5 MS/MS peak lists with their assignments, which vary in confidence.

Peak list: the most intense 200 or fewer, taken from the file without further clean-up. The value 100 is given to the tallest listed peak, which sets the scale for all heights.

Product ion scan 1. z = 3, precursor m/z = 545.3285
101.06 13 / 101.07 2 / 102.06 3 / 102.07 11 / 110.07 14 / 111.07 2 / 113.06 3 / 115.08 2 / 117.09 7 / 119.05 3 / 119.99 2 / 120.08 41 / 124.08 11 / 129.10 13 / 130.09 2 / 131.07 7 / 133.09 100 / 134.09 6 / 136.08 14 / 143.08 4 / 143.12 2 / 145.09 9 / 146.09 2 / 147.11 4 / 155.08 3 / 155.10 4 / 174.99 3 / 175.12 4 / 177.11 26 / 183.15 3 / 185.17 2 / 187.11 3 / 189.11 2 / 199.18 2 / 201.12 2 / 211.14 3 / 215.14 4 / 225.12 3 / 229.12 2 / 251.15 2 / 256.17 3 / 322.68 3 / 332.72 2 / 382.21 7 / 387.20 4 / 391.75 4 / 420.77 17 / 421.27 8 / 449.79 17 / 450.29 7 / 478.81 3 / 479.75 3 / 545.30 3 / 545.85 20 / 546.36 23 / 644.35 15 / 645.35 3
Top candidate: no reliable match
Observed mass: 1632.964 Da

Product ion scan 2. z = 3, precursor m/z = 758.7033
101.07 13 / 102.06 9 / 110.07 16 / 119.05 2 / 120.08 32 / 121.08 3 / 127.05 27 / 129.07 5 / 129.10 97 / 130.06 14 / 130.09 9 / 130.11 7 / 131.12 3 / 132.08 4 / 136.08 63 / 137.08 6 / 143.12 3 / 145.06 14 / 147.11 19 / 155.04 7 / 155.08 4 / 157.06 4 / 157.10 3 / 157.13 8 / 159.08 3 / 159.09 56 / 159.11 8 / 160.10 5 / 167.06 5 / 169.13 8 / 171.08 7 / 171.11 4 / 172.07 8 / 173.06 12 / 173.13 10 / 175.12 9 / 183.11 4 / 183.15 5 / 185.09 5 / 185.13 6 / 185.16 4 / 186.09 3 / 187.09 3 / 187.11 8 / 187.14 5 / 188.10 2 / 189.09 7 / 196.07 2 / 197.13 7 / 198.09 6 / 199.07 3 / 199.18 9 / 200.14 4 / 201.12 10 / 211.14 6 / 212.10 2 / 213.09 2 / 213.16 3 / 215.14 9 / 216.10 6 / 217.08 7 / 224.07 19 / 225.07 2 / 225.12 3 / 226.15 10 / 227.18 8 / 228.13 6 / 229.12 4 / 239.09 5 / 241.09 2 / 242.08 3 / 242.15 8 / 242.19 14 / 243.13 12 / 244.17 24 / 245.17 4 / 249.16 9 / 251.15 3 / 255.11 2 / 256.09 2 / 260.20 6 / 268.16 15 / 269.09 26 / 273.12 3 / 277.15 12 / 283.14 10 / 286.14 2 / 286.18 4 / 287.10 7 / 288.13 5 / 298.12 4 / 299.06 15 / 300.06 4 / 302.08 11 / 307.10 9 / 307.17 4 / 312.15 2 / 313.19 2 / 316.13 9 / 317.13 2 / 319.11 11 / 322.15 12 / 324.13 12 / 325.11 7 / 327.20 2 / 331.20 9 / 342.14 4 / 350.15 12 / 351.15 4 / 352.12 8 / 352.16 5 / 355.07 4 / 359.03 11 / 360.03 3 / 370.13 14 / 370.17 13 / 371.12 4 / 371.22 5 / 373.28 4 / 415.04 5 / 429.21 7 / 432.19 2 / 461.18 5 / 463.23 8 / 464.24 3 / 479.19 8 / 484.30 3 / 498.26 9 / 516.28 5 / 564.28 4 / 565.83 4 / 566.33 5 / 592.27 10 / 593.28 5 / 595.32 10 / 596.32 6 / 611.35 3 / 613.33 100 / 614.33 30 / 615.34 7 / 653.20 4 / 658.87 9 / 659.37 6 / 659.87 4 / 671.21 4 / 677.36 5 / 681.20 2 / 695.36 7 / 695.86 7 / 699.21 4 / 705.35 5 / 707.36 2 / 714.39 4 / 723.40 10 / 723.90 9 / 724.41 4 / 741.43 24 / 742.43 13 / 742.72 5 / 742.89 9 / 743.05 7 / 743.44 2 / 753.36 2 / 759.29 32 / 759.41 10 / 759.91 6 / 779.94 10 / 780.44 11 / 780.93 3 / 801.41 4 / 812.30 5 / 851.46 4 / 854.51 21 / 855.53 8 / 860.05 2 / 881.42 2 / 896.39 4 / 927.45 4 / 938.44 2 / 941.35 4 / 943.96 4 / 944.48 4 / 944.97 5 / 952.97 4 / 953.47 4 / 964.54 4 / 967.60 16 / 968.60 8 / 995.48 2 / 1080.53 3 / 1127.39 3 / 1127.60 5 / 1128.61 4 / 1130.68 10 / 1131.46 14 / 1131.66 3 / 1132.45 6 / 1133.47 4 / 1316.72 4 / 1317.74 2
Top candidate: no peptide assigned
Observed mass: 2273.088 Da

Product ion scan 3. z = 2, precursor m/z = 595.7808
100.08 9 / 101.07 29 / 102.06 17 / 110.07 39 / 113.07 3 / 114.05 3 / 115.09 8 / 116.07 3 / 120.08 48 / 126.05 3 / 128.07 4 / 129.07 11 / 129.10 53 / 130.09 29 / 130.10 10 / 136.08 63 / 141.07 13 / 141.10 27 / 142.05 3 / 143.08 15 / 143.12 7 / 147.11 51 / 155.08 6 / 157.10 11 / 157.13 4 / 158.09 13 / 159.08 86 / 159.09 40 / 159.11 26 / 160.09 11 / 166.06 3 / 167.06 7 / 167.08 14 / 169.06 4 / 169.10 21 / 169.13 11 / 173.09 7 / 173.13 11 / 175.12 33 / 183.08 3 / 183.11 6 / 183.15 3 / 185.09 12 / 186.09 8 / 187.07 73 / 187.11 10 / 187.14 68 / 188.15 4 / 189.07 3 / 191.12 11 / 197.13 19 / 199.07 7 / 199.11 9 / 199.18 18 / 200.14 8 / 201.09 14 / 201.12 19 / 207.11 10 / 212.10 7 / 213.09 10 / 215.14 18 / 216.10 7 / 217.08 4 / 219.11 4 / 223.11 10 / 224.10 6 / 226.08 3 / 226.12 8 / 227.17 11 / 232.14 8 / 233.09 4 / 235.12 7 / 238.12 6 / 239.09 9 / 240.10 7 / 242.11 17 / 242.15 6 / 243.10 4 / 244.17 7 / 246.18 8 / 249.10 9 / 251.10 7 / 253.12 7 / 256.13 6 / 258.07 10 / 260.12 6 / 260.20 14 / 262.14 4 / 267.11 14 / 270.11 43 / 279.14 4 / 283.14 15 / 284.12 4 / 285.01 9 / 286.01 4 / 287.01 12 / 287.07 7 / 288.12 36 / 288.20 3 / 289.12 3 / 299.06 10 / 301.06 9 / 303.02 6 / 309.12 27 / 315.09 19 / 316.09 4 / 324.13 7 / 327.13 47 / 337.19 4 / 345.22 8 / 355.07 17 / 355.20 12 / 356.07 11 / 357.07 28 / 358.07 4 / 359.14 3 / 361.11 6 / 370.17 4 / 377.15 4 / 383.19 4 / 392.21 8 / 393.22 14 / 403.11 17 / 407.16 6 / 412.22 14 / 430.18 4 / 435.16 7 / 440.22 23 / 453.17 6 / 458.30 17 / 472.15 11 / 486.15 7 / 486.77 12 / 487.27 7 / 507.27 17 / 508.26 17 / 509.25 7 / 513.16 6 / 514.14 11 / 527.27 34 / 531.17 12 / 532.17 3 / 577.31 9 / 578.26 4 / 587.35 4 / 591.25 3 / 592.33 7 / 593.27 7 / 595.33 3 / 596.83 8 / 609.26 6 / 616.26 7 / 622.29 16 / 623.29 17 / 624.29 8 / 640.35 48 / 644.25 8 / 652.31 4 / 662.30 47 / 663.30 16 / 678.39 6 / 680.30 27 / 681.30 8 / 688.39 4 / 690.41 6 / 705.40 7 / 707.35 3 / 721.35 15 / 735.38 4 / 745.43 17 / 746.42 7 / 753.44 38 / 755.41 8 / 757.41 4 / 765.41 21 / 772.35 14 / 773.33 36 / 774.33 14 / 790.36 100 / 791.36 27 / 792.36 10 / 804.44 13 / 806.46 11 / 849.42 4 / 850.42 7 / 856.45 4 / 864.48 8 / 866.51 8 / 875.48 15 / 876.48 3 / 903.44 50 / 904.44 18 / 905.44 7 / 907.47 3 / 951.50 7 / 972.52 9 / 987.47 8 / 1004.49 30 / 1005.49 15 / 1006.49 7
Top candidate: no confident match
Observed mass: 1189.547 Da

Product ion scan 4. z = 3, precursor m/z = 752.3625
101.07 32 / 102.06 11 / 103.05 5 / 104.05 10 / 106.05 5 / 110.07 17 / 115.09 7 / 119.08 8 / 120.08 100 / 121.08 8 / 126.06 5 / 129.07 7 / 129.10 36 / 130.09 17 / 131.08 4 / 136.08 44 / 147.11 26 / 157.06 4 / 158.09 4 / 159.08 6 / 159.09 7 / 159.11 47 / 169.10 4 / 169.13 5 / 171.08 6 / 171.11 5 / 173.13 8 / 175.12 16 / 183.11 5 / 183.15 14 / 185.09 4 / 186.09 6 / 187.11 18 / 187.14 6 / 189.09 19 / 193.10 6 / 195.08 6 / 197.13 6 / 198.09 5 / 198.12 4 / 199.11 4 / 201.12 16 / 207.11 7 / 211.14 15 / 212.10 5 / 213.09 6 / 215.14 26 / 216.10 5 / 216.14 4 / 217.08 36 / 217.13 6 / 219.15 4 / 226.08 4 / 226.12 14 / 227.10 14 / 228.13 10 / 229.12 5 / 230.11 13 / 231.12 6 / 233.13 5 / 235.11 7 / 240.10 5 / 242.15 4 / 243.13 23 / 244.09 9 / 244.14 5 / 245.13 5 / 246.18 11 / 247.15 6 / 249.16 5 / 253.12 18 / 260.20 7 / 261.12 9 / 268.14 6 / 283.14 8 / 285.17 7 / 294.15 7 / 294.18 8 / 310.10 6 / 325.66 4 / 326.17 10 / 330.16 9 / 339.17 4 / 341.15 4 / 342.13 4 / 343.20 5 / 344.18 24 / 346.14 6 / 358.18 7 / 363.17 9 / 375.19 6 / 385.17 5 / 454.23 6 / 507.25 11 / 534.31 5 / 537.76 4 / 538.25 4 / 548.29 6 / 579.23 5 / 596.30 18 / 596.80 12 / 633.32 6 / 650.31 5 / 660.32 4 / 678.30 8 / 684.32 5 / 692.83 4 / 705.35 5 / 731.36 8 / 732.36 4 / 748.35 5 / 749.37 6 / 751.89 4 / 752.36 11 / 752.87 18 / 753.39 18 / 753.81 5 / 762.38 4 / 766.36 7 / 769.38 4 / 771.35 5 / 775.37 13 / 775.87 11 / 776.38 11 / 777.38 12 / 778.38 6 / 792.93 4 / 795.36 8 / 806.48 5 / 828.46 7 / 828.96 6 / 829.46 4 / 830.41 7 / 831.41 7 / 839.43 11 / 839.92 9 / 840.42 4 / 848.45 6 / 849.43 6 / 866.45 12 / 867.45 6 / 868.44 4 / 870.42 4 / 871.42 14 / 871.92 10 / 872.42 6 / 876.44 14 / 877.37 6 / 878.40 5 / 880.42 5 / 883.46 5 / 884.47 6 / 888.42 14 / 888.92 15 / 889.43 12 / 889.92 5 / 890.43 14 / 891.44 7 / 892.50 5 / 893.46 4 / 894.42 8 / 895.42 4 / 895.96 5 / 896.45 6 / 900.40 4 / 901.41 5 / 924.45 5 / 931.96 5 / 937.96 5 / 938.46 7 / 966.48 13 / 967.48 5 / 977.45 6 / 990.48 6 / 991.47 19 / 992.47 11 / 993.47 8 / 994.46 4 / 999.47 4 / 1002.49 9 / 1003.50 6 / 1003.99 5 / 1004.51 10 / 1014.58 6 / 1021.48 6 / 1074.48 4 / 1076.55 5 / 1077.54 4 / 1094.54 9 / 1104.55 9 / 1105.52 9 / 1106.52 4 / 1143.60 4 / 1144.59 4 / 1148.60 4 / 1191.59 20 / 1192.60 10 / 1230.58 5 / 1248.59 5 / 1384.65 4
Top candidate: not identified
Observed mass: 2254.066 Da

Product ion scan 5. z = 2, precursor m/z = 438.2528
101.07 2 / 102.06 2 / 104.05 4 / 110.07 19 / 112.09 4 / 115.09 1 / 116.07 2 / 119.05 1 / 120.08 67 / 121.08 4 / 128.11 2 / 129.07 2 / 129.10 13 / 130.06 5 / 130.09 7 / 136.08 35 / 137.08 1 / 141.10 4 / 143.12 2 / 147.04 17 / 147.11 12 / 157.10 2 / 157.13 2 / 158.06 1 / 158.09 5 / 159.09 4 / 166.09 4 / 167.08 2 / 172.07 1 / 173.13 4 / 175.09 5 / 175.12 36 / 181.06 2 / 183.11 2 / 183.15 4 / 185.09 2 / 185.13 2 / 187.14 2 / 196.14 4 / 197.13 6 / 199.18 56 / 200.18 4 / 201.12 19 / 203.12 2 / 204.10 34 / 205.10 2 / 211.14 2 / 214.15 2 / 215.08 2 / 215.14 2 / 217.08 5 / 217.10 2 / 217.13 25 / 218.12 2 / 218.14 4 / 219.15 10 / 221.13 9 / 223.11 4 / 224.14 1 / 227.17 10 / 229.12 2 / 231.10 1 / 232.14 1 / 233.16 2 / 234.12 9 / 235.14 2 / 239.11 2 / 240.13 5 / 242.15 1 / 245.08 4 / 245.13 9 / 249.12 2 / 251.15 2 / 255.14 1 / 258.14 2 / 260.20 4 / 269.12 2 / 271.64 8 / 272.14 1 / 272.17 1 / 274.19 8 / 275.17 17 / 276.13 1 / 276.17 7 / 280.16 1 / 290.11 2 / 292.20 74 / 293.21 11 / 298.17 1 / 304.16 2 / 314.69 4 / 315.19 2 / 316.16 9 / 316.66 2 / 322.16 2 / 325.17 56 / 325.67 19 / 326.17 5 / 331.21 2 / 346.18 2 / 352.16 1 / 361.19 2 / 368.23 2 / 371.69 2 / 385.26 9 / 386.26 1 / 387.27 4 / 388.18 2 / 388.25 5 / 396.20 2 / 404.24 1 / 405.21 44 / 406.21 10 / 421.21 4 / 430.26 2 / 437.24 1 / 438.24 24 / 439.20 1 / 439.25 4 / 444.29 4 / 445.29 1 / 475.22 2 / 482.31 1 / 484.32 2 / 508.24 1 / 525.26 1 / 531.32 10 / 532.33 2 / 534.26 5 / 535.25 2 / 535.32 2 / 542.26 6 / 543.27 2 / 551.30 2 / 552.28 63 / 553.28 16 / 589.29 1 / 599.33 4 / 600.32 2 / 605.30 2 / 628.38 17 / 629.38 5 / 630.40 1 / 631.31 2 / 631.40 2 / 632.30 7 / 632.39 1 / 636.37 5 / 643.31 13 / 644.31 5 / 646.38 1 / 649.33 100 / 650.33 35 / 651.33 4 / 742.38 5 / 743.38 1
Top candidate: LLPFTER
Posterior probability: 85%
Other candidates: other (confidence 15%)
Error: -0.2 ppm | Observed mass: 874.491 Da
Peak assignments:
| m/z | ion |
|---|---|
| 102.06 | immonium E |
| 112.09 | immonium R-NH3 |
| 120.08 | immonium F |
| 121.08 | immonium F M+1 |
| 158.09 | y1-NH3 |
| 175.12 | y1 |
| 183.15 | int(LP-CO) |
| 199.18 | a2 |
| 200.18 | a2 M+1 |
| 211.14 | int(LP) |
| 217.13 | int(PF-CO) |
| 218.14 | int(PF-CO) M+1 |
| 221.13 | int(FT-CO) |
| 227.17 | b2 |
| 231.10 | int(TE) |
| 245.13 | int(PF) |
| 249.12 | int(FT) |
| 304.16 | y2 |
| 316.16 | y5-H2O++ |
| 316.66 | y5-H2O++ M+1 |
| 325.17 | y5++ |
| 325.67 | y5++ M+1 |
| 326.17 | y5++ M+2 |
| 346.18 | int(PFT) |
| 388.18 | y3-NH3 |
| 405.21 | y3 |
| 406.21 | y3 M+1 |
| 475.22 | int(PFTE) |
| 534.26 | y4-H2O |
| 535.25 | y4-NH3 |
| 552.28 | y4 |
| 553.28 | y4 M+1 |
| 632.30 | y5-NH3 |
| 649.33 | y5 |
| 650.33 | y5 M+1 |
| 651.33 | y5 M+2 |

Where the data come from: The sample originates from Drosophila melanogaster. For digestion, trypsin was used. Instrument = Q Exactive; fragmentation = HCD.